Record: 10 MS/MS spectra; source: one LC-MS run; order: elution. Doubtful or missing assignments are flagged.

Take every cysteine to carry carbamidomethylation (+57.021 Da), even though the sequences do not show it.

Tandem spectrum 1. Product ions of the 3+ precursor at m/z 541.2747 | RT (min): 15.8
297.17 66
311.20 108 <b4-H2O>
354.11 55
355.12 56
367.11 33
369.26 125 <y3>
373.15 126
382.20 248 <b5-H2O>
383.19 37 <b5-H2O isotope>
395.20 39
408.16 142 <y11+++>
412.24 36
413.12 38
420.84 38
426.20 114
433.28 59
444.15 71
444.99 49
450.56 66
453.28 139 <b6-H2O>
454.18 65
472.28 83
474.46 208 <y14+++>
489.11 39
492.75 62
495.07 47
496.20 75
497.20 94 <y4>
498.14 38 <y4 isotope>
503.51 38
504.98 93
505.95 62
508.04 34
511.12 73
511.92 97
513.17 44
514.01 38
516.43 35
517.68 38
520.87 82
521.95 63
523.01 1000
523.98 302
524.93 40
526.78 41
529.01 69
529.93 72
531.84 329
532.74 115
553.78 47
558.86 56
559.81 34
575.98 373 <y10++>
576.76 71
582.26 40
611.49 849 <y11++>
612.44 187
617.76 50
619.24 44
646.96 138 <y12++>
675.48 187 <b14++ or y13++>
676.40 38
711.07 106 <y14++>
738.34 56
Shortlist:
- EAAGAAERPAAEQPPR selected as M+1 (0.99)

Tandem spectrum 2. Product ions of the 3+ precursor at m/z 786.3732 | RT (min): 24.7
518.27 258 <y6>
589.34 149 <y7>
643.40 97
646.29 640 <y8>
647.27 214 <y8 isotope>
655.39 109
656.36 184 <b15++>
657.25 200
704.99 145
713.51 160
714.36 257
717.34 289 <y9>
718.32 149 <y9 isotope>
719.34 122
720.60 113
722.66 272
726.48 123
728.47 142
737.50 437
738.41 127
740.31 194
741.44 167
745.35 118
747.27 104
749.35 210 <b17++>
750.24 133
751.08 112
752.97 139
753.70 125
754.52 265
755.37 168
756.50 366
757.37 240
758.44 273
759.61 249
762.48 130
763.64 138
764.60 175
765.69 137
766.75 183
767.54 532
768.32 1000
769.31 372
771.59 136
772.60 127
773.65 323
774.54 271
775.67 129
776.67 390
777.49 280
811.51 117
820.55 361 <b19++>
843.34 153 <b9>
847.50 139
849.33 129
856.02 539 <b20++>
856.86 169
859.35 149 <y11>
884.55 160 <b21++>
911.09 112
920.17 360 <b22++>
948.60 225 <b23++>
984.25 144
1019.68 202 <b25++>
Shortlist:
- EAEKGDAAAPAATGADAAAAGAGAAGDK selected as M+1 (0.90)

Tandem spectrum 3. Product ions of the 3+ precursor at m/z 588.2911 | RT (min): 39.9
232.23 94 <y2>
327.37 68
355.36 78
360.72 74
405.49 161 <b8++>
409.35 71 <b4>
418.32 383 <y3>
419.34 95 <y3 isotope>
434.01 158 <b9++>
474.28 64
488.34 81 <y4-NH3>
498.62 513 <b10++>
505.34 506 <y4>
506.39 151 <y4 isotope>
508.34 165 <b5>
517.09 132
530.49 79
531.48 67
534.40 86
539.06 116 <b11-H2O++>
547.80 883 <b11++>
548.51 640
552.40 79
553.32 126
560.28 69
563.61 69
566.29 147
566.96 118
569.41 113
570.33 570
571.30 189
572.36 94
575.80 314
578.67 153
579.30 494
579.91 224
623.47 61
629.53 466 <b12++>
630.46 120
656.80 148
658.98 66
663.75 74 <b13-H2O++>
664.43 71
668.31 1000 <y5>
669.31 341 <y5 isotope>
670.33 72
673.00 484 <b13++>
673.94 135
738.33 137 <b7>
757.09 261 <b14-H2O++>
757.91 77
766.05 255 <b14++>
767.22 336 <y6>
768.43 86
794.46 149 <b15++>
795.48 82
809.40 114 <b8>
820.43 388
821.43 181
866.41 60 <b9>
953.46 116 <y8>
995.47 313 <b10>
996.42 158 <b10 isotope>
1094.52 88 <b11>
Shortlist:
- HTVAVTEAGEVYSWGR selected as M+1 (0.99)

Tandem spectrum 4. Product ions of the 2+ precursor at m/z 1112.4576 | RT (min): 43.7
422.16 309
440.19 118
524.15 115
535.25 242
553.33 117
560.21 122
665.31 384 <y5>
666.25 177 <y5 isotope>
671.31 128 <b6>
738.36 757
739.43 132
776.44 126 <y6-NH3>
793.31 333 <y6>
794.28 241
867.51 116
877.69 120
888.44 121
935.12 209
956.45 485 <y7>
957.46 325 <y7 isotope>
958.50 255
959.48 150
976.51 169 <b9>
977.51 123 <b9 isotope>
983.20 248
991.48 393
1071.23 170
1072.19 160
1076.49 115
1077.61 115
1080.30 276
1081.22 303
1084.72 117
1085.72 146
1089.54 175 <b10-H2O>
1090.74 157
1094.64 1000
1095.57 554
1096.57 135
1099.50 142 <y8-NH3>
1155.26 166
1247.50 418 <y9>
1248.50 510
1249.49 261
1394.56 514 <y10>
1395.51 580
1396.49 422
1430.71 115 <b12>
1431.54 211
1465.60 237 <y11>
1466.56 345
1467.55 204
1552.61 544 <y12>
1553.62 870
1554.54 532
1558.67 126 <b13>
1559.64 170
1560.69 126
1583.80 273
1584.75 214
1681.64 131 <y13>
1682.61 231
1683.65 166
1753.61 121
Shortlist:
- ELLDAESAM(ox)MCYQCEQTK selected as M+1 (0.80)
- ELLDAESAM(ox)MCYQ(deam)CEQTK (0.05)

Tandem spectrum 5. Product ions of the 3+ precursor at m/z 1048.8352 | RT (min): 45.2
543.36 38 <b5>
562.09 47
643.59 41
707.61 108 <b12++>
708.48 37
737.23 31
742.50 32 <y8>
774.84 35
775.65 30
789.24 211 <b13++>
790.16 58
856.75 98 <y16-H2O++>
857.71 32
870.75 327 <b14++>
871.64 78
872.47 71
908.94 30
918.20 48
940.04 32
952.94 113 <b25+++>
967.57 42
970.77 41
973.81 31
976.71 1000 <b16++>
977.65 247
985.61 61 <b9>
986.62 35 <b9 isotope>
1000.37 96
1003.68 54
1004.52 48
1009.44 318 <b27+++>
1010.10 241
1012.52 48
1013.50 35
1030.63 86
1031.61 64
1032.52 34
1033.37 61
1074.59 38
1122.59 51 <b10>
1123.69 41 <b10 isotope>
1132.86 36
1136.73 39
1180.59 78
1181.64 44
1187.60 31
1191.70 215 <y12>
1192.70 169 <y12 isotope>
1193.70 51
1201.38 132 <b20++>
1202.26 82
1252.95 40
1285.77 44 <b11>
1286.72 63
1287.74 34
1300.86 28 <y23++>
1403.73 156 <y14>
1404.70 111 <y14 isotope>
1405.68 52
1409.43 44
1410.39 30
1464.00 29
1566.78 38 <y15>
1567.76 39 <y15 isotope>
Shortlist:
- VRGDDISELHYQYYPDPSQHPATANAVV selected as M+2 (0.85)

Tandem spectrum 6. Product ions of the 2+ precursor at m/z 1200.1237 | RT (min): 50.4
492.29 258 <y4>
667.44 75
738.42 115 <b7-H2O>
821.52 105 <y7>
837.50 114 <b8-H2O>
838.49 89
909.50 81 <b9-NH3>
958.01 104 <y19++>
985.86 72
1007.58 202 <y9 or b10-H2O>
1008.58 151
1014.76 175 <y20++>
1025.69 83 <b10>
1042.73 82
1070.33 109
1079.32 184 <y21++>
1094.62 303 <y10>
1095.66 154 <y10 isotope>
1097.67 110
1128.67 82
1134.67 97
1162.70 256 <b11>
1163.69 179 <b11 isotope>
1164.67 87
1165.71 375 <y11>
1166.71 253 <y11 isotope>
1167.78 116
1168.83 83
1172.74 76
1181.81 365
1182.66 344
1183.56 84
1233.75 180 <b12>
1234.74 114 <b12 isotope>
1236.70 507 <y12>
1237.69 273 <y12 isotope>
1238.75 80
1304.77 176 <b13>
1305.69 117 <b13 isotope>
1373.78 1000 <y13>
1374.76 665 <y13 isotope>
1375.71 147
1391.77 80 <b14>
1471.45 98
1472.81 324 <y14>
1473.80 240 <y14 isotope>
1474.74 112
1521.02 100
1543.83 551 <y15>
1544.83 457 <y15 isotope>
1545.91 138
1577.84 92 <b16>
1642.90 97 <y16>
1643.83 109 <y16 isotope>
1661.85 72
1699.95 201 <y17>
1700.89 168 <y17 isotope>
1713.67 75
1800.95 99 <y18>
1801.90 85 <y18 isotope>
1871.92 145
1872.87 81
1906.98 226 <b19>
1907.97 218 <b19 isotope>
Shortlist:
- LQELNTGVAVHAASGELTDAFVR selected as M+1 (0.99)

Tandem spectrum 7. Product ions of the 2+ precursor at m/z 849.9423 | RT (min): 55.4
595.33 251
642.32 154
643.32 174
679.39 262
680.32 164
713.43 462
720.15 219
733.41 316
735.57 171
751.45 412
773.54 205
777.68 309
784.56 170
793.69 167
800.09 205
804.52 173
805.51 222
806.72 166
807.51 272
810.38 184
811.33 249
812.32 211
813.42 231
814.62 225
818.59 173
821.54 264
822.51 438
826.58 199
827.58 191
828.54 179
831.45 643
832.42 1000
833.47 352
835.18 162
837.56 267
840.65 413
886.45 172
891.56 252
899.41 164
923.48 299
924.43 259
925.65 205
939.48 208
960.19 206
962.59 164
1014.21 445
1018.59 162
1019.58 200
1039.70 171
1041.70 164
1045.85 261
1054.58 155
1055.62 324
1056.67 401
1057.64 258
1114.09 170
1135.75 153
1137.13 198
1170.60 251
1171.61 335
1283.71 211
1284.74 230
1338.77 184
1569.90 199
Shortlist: unknown

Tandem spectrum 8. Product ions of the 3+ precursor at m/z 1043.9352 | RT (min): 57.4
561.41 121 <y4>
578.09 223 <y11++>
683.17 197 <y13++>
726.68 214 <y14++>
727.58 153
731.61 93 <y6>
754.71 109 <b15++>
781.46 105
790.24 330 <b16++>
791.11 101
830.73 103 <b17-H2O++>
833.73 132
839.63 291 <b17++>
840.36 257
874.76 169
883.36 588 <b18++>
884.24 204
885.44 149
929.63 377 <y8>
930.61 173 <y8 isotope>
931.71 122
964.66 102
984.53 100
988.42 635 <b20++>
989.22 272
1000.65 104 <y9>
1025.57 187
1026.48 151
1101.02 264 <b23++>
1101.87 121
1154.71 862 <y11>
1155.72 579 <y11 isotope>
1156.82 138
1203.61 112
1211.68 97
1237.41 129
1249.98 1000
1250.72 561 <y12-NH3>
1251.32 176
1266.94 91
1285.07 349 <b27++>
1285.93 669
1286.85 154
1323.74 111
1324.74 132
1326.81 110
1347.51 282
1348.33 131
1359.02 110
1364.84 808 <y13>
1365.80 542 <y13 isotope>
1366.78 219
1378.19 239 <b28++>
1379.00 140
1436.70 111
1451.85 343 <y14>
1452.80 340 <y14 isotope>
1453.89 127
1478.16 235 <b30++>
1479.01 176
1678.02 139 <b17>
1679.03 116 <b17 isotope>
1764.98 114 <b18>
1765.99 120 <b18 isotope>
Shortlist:
- ASLSVLRPGLAVTELAVSPLPGAPTAVWTVR selected as M+1 (0.90)

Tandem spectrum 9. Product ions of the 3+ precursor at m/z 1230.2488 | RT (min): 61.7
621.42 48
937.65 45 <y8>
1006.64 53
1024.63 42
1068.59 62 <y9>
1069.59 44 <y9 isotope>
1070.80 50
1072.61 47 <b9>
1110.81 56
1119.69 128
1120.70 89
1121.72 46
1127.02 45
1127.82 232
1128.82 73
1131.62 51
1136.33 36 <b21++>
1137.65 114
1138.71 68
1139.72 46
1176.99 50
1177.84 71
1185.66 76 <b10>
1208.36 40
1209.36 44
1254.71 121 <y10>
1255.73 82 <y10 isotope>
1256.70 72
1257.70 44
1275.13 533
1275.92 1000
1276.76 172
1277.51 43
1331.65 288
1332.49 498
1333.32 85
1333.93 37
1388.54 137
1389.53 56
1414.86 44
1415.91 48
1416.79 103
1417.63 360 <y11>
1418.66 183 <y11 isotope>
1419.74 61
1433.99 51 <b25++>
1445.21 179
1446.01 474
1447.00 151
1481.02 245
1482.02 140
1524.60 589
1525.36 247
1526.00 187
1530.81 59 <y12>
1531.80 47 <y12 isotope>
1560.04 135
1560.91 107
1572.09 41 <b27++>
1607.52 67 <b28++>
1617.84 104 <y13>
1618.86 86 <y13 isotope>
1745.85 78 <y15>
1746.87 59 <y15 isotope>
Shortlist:
- SSPYHCNLLLAGWDEQAGASLYWMDYLATLNK selected as M+1 (0.90)

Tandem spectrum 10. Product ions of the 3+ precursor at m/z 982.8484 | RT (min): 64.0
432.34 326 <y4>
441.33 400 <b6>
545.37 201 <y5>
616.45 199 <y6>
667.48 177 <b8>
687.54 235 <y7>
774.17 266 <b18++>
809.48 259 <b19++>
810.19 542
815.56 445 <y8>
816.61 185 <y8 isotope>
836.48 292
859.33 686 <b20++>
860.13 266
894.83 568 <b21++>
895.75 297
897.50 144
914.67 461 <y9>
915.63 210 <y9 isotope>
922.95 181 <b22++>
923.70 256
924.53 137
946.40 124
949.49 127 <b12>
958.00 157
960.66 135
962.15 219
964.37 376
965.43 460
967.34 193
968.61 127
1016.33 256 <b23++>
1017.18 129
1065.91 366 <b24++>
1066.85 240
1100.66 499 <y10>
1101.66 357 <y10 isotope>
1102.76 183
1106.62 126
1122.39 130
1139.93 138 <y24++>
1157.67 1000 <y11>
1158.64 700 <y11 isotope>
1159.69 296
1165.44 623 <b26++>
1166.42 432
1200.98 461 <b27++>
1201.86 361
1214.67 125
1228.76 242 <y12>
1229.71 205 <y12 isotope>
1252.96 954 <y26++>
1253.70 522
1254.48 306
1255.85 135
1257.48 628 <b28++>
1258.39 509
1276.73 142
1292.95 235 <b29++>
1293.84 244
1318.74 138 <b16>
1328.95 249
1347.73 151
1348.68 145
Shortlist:
- AGAAAVPEPGAGQAAVVEAVAGWVQAAIAADR selected as M+2 (0.85)

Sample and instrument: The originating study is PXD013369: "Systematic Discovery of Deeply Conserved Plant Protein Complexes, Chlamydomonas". The sample analysed here came from Chlamydomonas reinhardtii. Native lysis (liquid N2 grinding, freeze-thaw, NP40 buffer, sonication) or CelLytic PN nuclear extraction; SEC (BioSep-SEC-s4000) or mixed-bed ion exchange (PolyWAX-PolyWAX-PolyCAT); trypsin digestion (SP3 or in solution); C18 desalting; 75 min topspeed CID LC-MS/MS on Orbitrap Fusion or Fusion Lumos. Sample details: run type: fraction series; material: whole cells; fraction: 50. Protease for the digest: trypsin. The peptide ions were fragmented by CID. Fragment masses are of low resolution, good to about 0.5 m/z.